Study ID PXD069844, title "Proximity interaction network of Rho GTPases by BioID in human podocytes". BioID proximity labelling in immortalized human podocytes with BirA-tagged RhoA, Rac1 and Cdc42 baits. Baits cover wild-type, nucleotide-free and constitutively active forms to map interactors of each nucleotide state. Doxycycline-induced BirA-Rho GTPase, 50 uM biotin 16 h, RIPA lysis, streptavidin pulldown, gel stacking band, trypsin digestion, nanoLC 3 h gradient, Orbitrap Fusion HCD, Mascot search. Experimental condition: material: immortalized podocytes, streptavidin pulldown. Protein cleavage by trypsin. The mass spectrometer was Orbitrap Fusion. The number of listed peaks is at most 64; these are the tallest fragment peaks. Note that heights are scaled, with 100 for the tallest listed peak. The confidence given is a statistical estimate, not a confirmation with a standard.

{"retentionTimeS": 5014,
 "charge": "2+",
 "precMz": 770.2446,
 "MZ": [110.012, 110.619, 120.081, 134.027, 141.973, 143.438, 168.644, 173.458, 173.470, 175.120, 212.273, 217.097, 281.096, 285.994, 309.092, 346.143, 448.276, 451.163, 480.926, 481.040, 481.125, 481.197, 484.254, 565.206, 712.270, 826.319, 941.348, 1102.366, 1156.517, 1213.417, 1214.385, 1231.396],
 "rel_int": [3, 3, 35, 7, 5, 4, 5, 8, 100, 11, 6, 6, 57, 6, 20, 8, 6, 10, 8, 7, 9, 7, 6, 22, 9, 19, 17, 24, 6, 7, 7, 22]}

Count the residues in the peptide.
Length: 11 residues.

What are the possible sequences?
FC(cm)EC(cm)DNFNC(cm)DR (0.99)

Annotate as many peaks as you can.
120.08 (imm. F); 175.12 (y1); 281.10 (a2); 309.09 (b2); 451.16 (y3); 565.21 (y4); 712.27 (y5); 826.32 (y6); 941.35 (y7); 1102.37 (y8); 1214.39 (y9-NH3); 1231.40 (y9)